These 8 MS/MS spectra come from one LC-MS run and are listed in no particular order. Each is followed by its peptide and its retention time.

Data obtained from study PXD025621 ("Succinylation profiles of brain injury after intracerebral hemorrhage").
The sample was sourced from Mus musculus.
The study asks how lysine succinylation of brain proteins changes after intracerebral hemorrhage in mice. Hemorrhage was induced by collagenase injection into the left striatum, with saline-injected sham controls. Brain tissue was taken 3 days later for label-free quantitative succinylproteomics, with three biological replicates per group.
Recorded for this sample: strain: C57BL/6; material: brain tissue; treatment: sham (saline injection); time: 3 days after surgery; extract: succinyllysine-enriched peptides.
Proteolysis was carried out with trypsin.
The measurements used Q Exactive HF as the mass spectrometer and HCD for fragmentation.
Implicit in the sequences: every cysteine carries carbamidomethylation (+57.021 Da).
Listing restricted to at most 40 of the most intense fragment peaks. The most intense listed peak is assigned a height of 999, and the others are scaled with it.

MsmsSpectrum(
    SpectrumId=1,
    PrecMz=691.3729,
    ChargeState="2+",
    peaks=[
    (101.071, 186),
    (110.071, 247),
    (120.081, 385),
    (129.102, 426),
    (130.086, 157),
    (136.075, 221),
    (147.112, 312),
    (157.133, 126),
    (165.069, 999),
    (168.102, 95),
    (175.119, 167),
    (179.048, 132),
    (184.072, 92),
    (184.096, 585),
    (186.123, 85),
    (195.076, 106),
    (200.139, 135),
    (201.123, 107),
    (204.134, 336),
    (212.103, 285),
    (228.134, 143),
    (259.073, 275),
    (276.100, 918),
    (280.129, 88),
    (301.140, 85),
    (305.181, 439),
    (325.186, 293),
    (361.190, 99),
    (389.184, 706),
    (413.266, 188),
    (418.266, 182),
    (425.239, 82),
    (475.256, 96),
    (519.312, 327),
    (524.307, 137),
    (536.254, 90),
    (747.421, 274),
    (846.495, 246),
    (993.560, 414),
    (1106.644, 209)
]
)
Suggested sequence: M[Oxidation]QIFVK[Succinyl]TLTGK
Probability: 99%
Labelled peaks: 101.071 (imm. Q) | 120.081 (imm. F) | 129.102 (y1-H2O) | 130.086 (y1-NH3) | 147.112 (y1) | 186.123 (y2-H2O) | 204.134 (y2) | 212.103 (b2-CH4SO) | 259.073 (b2-NH3) | 276.100 (b2) | 305.181 (y3) | 325.186 (b3-CH4SO) | 361.190 (a3) | 389.184 (b3) | 418.266 (y4) | 475.256 (internal-FVK[Succinyl]) | 519.312 (y5) | 536.254 (b4) | 747.421 (y6) | 846.495 (y7) | 993.560 (y8) | 1106.644 (y9)
RT: 30.0 min

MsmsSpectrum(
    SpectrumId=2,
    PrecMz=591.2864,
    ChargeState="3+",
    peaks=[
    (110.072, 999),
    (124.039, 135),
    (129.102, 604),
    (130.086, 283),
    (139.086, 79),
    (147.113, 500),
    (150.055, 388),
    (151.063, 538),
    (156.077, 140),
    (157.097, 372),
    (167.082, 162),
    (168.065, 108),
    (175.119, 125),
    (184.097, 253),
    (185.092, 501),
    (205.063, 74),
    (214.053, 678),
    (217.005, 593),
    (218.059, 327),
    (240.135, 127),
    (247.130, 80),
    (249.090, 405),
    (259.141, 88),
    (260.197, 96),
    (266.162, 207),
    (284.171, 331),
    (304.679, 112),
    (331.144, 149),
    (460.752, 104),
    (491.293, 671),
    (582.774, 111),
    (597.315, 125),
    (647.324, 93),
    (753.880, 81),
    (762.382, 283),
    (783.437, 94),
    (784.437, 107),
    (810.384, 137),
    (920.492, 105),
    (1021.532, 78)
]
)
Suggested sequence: TM[Oxidation]GCLATTHSK[Succinyl]AIHK
Probability: 99%
Labelled peaks: 110.072 (imm. H) | 129.102 (y1-H2O) | 130.086 (y1-NH3) | 147.113 (y1) | 185.092 (b2-CH4SO) | 249.090 (b2) | 266.162 (y2-H2O) | 284.171 (y2) | 331.144 (internal-GCL) | 460.752 (y7²⁺) | 597.315 (y10²⁺) | 753.880 (y13-NH3²⁺) | 762.382 (y13²⁺) | 783.437 (y6) | 920.492 (y7) | 1021.532 (y8)
RT: 5.8 min

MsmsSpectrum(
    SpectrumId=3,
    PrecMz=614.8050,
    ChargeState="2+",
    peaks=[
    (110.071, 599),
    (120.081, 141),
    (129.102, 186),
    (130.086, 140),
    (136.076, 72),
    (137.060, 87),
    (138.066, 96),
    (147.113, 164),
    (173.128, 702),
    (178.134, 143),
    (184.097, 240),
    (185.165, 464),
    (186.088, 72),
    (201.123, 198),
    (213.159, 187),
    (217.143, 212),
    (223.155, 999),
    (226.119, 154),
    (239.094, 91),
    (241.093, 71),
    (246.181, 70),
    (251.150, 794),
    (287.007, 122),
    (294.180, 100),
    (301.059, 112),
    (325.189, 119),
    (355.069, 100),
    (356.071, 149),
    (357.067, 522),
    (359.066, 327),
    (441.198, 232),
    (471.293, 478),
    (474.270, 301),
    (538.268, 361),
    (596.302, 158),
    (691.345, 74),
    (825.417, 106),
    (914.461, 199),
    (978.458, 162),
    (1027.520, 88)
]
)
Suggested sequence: HLPK[Succinyl]DPM[Oxidation]FK
Probability: 99%
Labelled peaks: 110.071 (imm. H) | 120.081 (imm. F) | 129.102 (y1-H2O) | 130.086 (y1-NH3) | 147.113 (y1) | 223.155 (a2) | 251.150 (b2) | 294.180 (y2) | 441.198 (internal-PK[Succinyl]D) | 474.270 (y4-CH4SO) | 538.268 (y4) | 691.345 (b5) | 914.461 (y7-CH4SO) | 978.458 (y7)
RT: 13.6 min

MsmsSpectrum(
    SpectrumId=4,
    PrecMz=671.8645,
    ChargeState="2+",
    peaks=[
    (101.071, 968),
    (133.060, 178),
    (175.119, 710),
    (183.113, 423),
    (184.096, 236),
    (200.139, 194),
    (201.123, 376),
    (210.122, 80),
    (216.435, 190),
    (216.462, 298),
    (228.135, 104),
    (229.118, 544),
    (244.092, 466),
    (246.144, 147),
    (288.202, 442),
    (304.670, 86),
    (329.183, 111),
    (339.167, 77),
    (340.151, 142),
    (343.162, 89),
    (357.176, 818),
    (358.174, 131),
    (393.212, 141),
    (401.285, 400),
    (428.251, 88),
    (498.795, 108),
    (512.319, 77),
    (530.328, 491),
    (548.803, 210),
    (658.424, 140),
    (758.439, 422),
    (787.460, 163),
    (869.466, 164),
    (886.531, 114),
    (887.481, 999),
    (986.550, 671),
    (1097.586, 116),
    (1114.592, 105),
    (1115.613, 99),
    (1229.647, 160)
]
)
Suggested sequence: LDQVEK[Succinyl]ELLR
Probability: 99%
Labelled peaks: 101.071 (imm. Q) | 175.119 (y1) | 200.139 (internal-QV-CO) | 201.123 (a2) | 228.135 (internal-QV) | 229.118 (b2) | 244.092 (internal-DQ) | 288.202 (y2) | 329.183 (a3) | 339.167 (b3-H2O) | 340.151 (b3-NH3) | 343.162 (internal-DQV) | 357.176 (b3) | 401.285 (y3) | 512.319 (y4-H2O) | 530.328 (y4) | 548.803 (y8-H2O²⁺) | 758.439 (y5) | 869.466 (y6-H2O) | 887.481 (y6) | 986.550 (y7) | 1097.586 (y8-NH3)
RT: 28.2 min

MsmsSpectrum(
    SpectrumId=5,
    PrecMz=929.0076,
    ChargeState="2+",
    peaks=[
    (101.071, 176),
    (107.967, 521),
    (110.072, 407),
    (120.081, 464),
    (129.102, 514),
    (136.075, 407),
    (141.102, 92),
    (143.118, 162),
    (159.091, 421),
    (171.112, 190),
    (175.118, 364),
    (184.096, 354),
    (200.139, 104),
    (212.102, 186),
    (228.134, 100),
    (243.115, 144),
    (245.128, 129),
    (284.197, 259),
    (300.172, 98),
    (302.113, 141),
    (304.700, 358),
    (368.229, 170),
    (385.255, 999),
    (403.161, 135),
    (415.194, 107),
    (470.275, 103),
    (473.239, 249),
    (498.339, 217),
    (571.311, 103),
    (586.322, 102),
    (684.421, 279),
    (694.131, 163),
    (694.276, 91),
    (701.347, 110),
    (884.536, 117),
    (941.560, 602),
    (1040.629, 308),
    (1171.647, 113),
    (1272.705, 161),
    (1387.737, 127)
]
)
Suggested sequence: GLIWDTMVGTVWIPLR
Probability: 99%
Labelled peaks: 143.118 (a2) | 159.091 (imm. W) | 171.112 (b2) | 175.118 (y1) | 284.197 (b3) | 300.172 (internal-IW) | 302.113 (internal-WD) | 368.229 (y3-NH3) | 385.255 (y3) | 403.161 (internal-WDT) | 415.194 (internal-IWD) | 470.275 (b4) | 498.339 (y4) | 684.421 (y5) | 884.536 (y7) | 941.560 (y8) | 1040.629 (y9) | 1272.705 (y11) | 1387.737 (y12)
RT: 55.1 min

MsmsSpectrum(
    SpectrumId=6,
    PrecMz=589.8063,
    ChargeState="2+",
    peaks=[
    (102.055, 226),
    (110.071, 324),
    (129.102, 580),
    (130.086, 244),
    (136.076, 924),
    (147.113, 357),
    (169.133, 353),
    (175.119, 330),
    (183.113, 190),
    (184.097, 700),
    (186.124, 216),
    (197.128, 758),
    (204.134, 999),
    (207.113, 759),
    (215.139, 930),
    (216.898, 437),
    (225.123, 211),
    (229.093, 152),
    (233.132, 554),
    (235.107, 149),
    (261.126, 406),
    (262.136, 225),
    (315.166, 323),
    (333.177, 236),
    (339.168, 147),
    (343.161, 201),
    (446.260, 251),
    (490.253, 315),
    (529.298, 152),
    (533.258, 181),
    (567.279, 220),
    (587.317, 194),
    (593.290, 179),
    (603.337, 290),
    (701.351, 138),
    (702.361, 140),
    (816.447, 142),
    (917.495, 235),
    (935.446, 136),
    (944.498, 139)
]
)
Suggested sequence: AYNNLIK[Succinyl]DK
Probability: 99%
Labelled peaks: 129.102 (y1-H2O) | 130.086 (y1-NH3) | 136.076 (imm. Y) | 147.113 (y1) | 207.113 (a2) | 235.107 (b2) | 262.136 (y2) | 490.253 (y3) | 603.337 (y4) | 944.498 (y7)
RT: 14.8 min

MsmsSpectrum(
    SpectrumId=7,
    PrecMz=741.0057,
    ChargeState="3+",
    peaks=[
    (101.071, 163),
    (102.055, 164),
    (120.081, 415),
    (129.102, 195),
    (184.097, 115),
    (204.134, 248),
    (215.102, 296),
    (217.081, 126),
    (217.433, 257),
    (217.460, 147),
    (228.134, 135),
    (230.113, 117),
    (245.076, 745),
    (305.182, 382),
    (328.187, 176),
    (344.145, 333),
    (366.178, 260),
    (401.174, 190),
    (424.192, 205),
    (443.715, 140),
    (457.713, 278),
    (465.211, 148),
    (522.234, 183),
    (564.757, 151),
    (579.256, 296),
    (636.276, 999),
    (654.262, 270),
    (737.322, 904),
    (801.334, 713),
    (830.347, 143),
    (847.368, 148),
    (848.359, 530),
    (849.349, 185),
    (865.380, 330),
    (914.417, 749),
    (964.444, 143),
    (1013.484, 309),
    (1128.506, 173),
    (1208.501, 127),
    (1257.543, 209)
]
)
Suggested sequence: K[Succinyl]HGCAFLVDEVQTGGGCTGK
Probability: 99%
Labelled peaks: 101.071 (imm. Q) | 102.055 (imm. E) | 120.081 (imm. F) | 129.102 (y1-H2O) | 204.134 (y2) | 215.102 (internal-VD) | 217.081 (internal-DE-CO) | 228.134 (internal-VQ) | 230.113 (internal-QT) | 245.076 (internal-DE) | 305.182 (y3) | 328.187 (internal-LVD) | 344.145 (internal-VDE) | 366.178 (b2) | 401.174 (b6²⁺) | 424.192 (y9-H2O²⁺) | 457.713 (b7²⁺) | 465.211 (y4) | 522.234 (y5) | 564.757 (b9²⁺) | 579.256 (y6) | 636.276 (y7) | 654.262 (b5) | 737.322 (y8) | 801.334 (b6) | 847.368 (y9-H2O) | 848.359 (y9-NH3) | 865.380 (y9) | 914.417 (b7) | 964.444 (y10) | 1013.484 (b8) | 1128.506 (b9) | 1208.501 (y12) | 1257.543 (b10)
RT: 22.0 min

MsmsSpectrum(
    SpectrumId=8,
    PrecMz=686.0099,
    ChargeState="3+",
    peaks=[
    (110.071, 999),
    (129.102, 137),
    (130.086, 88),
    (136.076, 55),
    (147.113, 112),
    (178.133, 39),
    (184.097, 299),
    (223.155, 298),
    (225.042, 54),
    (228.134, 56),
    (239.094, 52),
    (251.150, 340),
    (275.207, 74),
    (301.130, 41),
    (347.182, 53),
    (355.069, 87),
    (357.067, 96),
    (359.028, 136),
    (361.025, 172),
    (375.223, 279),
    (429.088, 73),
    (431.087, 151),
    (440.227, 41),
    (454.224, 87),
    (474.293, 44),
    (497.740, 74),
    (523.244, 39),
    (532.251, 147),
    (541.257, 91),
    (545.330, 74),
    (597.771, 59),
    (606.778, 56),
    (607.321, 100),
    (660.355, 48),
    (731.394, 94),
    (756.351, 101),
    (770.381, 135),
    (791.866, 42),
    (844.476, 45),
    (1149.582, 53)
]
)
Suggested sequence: HLNLEYHSSMIADAVK[Succinyl]K
Probability: 99%
Labelled peaks: 110.071 (imm. H) | 129.102 (y1-H2O) | 130.086 (y1-NH3) | 136.076 (imm. Y) | 147.113 (y1) | 223.155 (a2) | 228.134 (internal-LN) | 251.150 (b2) | 301.130 (internal-YH) | 347.182 (b3-H2O) | 375.223 (y2) | 454.224 (b7²⁺) | 474.293 (y3) | 497.740 (b8²⁺) | 532.251 (b9-H2O²⁺) | 541.257 (b9²⁺) | 545.330 (y4) | 597.771 (b10-H2O²⁺) | 606.778 (b10²⁺) | 607.321 (b5) | 660.355 (y5) | 731.394 (y6) | 756.351 (b13²⁺) | 770.381 (b6) | 791.866 (b14²⁺) | 844.476 (y7) | 1149.582 (y10)
RT: 24.3 min